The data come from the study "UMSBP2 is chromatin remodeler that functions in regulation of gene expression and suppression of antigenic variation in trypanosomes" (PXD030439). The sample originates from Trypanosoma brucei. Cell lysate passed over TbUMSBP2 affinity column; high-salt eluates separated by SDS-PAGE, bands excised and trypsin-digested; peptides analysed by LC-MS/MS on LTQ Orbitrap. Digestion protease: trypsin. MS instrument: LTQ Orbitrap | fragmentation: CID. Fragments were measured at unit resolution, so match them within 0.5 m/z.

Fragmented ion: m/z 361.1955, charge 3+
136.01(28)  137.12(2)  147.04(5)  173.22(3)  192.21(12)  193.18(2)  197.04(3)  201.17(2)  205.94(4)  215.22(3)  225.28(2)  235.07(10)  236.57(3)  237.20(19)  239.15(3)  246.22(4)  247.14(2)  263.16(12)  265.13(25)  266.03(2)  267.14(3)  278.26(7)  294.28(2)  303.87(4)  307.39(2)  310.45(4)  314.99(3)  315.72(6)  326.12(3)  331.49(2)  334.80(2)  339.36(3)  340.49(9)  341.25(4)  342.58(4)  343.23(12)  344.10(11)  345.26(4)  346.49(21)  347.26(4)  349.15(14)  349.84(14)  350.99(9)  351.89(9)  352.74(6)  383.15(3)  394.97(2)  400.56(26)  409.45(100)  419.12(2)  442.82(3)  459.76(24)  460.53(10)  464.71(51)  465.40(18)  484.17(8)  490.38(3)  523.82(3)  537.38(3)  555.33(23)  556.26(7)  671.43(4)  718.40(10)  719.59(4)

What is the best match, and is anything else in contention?
YTVYATHVK
Confidence in the match: 0.99
Competing matches: none in contention

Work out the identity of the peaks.
y7 2+ (409.45), Imm-Y (136.01), b2 (265.13), y5 (555.33), a2 (237.20), y3 2+ (192.21), y6 (718.40), y4 (484.17), y5 2+ (278.26), y5 isotope (556.26), y1 (147.04), y6 isotope (719.59), y2 (246.22), y3 (383.15)

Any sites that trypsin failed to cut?
None.

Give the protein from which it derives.
Aminopeptidase (Tb11.02.1070, Q386F5), residues 702 to 710.

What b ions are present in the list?
b2.

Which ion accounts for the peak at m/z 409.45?
That peak, m/z 409.45, is y7 2+: the last 7 residues (VYATHVK), charge 2+.